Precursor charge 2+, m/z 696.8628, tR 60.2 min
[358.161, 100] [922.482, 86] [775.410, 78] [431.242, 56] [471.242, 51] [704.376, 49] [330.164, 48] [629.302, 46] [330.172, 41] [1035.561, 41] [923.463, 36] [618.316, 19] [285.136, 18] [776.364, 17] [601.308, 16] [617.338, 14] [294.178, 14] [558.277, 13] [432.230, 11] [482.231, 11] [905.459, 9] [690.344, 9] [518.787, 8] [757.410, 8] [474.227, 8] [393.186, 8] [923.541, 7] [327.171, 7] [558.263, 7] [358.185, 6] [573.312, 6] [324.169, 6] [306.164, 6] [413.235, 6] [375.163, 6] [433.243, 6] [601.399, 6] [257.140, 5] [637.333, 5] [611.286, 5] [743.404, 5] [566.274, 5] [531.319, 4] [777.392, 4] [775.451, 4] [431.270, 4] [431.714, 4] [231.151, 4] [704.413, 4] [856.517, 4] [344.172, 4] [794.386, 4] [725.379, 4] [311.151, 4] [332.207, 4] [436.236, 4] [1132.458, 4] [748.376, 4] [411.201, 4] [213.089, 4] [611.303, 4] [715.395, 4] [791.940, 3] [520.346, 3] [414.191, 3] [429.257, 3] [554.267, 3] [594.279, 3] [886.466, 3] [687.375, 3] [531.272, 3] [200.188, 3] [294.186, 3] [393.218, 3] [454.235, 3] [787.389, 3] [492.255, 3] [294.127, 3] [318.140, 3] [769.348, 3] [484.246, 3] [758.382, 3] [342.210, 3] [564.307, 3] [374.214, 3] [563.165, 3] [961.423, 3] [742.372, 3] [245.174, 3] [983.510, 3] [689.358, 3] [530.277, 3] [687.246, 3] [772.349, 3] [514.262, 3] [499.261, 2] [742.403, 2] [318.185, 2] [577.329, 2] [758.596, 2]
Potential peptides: {"(fo)-TDLLFASSVHFK": "85%"}
Chemical formula: C65H97N15O19; Matched intensity: 56%; Bond coverage: 7 of 11; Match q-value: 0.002; Observed mass: 1391.711 Da; Stretches of unproven order: T1-L3, S8-V9, F11-K12
Assigned peaks:
| m/z | ion |
|---|---|
| 358.161 | b3 |
| 922.482 | y8 |
| 775.410 | y7 |
| 431.242 | y3 |
| 471.242 | b4 |
| 704.376 | y6 |
| 330.164 | a3 |
| 1035.561 | y9 |
| 618.316 | b5 |
| 285.136 | internal HF |
| 617.338 | y5 |
| 294.178 | y2 |
| 905.459 | y8-NH3 |
| 757.410 | y7-H2O |
| 324.169 | internal SVH |
| 257.140 | internal HF-CO |
| 344.172 | y6-NH3^2 |
| 411.201 | internal SSVH |
| 758.382 | b7-H2O |
| 689.358 | b6 |

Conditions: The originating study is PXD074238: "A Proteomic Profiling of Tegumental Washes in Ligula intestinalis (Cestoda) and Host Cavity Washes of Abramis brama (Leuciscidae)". Recorded for this sample: extract: PBS wash with protease inhibitors. Digestion was done with trypsin. The instrument in this experiment was timsTOF Pro.